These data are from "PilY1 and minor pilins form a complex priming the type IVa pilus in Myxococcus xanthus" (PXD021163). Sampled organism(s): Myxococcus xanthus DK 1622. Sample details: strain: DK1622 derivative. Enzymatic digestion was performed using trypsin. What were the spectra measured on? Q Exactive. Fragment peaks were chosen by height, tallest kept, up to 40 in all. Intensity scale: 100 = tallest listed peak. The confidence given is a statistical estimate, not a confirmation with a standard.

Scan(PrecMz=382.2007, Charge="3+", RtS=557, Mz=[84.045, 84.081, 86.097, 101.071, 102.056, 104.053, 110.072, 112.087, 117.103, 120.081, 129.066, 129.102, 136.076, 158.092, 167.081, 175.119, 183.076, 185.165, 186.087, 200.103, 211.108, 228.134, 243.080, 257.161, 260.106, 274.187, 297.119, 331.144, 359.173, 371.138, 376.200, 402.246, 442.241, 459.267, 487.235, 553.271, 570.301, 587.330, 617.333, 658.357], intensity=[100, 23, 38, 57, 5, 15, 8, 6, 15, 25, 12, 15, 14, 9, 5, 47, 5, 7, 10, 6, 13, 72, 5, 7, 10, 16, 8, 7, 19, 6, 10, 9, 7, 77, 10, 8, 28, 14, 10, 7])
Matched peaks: 175.119: y1 +R, 274.187: y2 +V, 402.246: y3 +Q, 459.267: y4 +G, 587.330: y5 +Q, 658.357: y6 +A, 228.134: b2 +VQ, 359.173: b3 +M, 487.235: b4 +Q, 158.092: y1-NH3, 257.161: y2-NH3, 442.241: y4-NH3, 570.301: y5-NH3, 211.108: b2-NH3, 376.200: precursor-H2O³⁺, 186.087: internal-QG, 200.103: internal-QA, 260.106: internal-QM, 331.144: internal-MQA, 84.045: Imm-Q-NH3, 101.071: Imm-Q, 104.053: Imm-M, 112.087: Imm-R-NH3
Candidate: VQMQAQGQVR [secure]
Mods: none
Monoisotopic mass: 1143.5819 Da
Protein: Outer membrane efflux protein domain protein (MXAN_6487, Q1CYB4)
Position in protein: 93-102
Organism: Myxococcus xanthus
Residues the ladder does not order: V1-Q2